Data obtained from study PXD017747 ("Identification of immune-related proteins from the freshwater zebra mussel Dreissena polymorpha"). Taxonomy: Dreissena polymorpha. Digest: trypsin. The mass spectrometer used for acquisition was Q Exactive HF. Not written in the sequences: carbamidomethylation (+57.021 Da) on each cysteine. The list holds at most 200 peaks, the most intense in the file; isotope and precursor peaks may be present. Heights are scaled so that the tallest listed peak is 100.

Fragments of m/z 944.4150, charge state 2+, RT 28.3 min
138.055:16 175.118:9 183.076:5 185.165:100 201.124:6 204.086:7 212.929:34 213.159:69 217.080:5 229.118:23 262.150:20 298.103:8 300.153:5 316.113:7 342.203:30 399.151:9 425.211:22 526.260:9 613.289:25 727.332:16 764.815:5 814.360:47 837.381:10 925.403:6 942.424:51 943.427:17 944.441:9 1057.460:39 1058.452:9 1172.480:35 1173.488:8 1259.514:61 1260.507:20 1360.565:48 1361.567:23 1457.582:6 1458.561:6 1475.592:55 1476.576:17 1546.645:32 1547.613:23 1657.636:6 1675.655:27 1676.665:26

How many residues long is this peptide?
A total of 17 residues.

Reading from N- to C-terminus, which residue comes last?
R = arginine.

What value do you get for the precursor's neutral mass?
1886.815 Da, the result of (m/z minus 1.00728) times 2.

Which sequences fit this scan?
IVEADTSDDQSNSTYSR (99%)

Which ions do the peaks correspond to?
[(175.118, "y(1)"), (185.165, "a(2)"), (201.124, "int. VE-CO"), (213.159, "b(2)"), (217.080, "int. DT"), (229.118, "int. VE"), (262.150, "y(2)"), (298.103, "int. EAD-H2O"), (300.153, "int. VEA"), (316.113, "int. EAD"), (342.203, "b(3)"), (425.211, "y(3)"), (526.260, "y(4)"), (613.289, "y(5)"), (727.332, "y(6)"), (764.815, "y(14)-H2O^2+"), (814.360, "y(7)"), (925.403, "y(8)-NH3"), (942.424, "y(8)"), (943.427, "y(8) isotope"), (1057.460, "y(9)"), (1172.480, "y(10)"), (1173.488, "y(10) isotope"), (1259.514, "y(11)"), (1260.507, "y(11) isotope"), (1360.565, "y(12)"), (1361.567, "y(12) isotope"), (1457.582, "y(13)-H2O"), (1458.561, "y(13)-NH3"), (1475.592, "y(13)"), (1546.645, "y(14)"), (1657.636, "y(15)-H2O"), (1675.655, "y(15)"), (1676.665, "y(15) isotope")]

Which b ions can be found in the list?
b2 and b3.

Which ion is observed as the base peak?
The annotation at m/z 185.165 is a(2), which stands for the first 2 residues (IV), charge 1+, minus CO.